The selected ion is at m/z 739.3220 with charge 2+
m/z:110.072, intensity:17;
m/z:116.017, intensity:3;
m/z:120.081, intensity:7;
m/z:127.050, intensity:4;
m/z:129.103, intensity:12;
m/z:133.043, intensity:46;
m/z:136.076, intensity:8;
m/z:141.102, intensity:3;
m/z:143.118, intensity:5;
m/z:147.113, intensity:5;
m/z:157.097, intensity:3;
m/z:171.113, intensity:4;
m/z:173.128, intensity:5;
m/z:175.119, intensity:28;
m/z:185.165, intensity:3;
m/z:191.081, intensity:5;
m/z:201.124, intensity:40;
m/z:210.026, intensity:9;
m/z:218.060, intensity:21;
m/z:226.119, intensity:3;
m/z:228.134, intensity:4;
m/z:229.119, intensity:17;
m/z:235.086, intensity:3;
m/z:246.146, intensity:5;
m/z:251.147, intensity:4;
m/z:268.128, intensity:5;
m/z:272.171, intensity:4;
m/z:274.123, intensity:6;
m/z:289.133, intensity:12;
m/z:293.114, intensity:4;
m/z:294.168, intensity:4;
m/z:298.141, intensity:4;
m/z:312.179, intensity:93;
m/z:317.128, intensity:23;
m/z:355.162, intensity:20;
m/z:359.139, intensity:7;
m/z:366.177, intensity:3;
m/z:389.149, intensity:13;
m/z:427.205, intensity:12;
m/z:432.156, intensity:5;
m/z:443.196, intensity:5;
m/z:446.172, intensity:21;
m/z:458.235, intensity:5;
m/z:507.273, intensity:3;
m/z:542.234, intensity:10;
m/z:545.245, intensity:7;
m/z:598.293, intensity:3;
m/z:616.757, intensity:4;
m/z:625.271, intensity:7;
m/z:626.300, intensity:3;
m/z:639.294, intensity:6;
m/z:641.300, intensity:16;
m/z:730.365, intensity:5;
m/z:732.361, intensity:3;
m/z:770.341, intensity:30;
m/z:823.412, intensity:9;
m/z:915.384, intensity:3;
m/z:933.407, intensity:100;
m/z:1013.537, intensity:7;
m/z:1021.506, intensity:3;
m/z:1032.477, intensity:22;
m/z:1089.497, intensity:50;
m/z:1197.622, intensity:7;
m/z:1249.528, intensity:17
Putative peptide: DLC[Carbamidomethyl]GVYEVDDHR - 99%
Modified residues: carbamidomethylation on C3; Mass error: -0.6 ppm; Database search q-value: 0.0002; Organism: Streptomyces rimosus; Stretches of unproven order: D1-L2
Ion assignments: 110.072 Imm-H, 129.103 internal GV-CO, 133.043 Imm-C(cam), 136.076 Imm-Y, 157.097 internal GV, 175.119 y1, 201.124 a2, 218.060 internal C[Carbamidomethyl]G, 229.119 b2, 274.123 internal LC[Carbamidomethyl], 293.114 internal YE, 294.168 y2-H2O, 312.179 y2, 317.128 internal C[Carbamidomethyl]GV, 389.149 b3, 427.205 y3, 446.172 b4, 542.234 y4, 545.245 b5, 616.757 y10-NH3++, 625.271 y10++, 641.300 y5, 770.341 y6, 933.407 y7, 1032.477 y8, 1089.497 y9, 1249.528 y10

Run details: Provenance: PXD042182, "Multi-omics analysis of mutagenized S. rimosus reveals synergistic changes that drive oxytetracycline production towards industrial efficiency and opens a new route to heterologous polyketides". Source organism: Streptomyces rimosus subsp. rimosus. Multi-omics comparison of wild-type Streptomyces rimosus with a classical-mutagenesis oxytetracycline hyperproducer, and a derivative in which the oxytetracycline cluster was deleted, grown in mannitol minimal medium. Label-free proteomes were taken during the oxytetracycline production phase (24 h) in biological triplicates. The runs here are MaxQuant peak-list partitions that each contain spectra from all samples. Enzymatic digestion was performed using trypsin. Recorded on Q Exactive HF. Fragments with a clear isotope pattern were recalculated as singly charged ions.